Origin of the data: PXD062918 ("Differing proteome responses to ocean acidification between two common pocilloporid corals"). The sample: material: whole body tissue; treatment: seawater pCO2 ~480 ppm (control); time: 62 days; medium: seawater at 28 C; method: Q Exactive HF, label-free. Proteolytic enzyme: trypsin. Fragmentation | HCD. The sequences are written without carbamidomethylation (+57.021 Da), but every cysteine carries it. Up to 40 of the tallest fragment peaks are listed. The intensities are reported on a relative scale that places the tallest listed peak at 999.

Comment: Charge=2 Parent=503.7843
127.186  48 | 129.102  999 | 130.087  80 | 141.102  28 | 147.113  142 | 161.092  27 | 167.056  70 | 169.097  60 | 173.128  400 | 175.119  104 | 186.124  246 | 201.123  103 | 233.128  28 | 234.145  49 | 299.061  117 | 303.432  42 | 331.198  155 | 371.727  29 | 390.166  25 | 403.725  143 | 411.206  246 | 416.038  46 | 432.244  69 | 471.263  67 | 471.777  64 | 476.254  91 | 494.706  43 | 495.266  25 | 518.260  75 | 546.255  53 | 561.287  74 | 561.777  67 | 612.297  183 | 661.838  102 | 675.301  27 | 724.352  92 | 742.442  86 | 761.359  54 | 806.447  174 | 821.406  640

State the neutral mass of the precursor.
With 1.00728 as the proton mass, (m/z − 1.00728) × 2 = 1005.554 Da.

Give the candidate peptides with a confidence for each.
TVTM[Oxidation]KVPSK (confident)

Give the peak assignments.
  129.102 y1-H2O+
  173.128 a2+
  806.447 y7+
  331.198 y3+
  403.725 y7++
  147.113 y1+
  201.123 b2+
  476.254 internal VTM[Oxidation]K
  742.442 y7-CH4SO+
  130.087 y1-NH3+
  234.145 y2+
  371.727 y7-CH4SO++
  495.266 parent-NH3++

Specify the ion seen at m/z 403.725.
m/z 403.725 is y7++: the last 7 residues (TMKVPSK), charge 2+.

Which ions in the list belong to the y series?
y1, y2, y3 and y7.

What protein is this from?
aldehyde dehydrogenase (NAD(+)) (ALDH1A1, A0A2B4S262), residues 448 to 456.

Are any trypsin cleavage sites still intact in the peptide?
Uncut after K5; total 1.